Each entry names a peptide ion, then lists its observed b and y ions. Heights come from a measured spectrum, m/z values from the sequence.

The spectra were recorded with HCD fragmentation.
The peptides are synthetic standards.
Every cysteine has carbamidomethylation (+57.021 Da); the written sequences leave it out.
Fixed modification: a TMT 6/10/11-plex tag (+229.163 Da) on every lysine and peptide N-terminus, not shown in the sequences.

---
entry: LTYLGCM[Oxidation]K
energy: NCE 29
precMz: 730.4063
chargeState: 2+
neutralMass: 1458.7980
msms:
  1117.558: 720  # y7
  1084.537: 60  # b7
  1016.511: 320  # y6
  937.501: 160  # b6
  853.447: 350  # y5
  777.471: 180  # b5
  740.363: 770  # y4
  720.449: 940  # b4
  683.342: 160  # y3
  607.365: 650  # b3
  559.283: 30  # y7++
  523.311: 70  # y2
  444.302: 570  # b2
  376.276: 260  # y1
  343.254: 1000  # b1

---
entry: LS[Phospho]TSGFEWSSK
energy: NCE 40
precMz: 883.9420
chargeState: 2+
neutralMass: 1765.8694
msms:
  1257.631: 120  # y9
  1156.584: 120  # y8
  1069.552: 170  # y7
  1012.530: 60  # y6
  865.462: 210  # y5
  736.419: 590  # y4
  550.340: 800  # y3
  463.308: 700  # y2
  376.276: 1000  # y1
  343.254: 920  # b1

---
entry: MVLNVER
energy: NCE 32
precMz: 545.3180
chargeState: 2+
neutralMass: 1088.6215
msms:
  915.517: 540  # b6
  786.474: 280  # b5
  729.425: 300  # y6
  687.406: 530  # b4
  630.357: 130  # y5
  573.363: 210  # b3
  460.279: 210  # b2
  403.230: 30  # y3
  361.211: 200  # b1
  304.162: 30  # y2
  175.119: 1000  # y1

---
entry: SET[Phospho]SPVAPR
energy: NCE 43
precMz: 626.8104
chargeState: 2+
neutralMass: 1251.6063
msms:
  910.412: 50  # b6
  714.291: 80  # b4
  626.362: 790  # y6
  539.330: 750  # y5
  446.245: 580  # b2
  442.277: 60  # y4
  343.209: 340  # y3
  317.202: 570  # b1
  272.172: 1000  # y2
  175.119: 1000  # y1

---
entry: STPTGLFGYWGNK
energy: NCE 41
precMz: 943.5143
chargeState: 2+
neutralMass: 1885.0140
msms:
  1468.779: 30  # y11
  1371.726: 10  # y10
  1270.678: 30  # y9
  1213.657: 20  # y8
  1153.609: 60  # b9
  1100.573: 110  # y7
  990.546: 160  # b8
  953.504: 190  # y6
  933.524: 110  # b7
  896.483: 100  # y5
  786.456: 260  # b6
  733.419: 410  # y4
  673.372: 430  # b5
  616.350: 170  # b4
  547.340: 600  # y3
  490.319: 240  # y2
  418.250: 760  # b2
  376.276: 460  # y1
  317.202: 1000  # b1

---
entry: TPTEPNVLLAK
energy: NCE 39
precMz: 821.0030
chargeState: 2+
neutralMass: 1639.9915
msms:
  1310.788: 100  # y10
  1265.730: 20  # b10
  1213.735: 20  # y9
  1194.693: 40  # b9
  1112.688: 20  # y8
  1081.609: 90  # b8
  983.645: 330  # y7
  968.525: 150  # b7
  886.592: 60  # y6
  869.457: 280  # b6
  772.549: 110  # y5
  755.414: 20  # b5
  673.481: 360  # y4
  658.361: 510  # b4
  560.397: 490  # y3
  529.318: 210  # b3
  447.313: 630  # y2
  376.276: 610  # y1
  331.218: 1000  # b1

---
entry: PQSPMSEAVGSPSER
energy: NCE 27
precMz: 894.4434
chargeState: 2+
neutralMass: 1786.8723
msms:
  1613.768: 208  # b14
  1333.605: 250  # y13
  1300.641: 375  # b11
  1246.573: 500  # y12
  1213.608: 83  # b10
  1156.587: 375  # b9
  1057.519: 250  # b8
  1018.480: 125  # y10
  986.481: 500  # b7
  931.448: 83  # y9
  857.439: 125  # b6
  802.405: 417  # y8
  770.407: 125  # b5
  731.368: 125  # y7
  632.300: 375  # y6
  542.314: 1000  # b3
  488.246: 375  # y4
  455.282: 708  # b2
  175.119: 833  # y1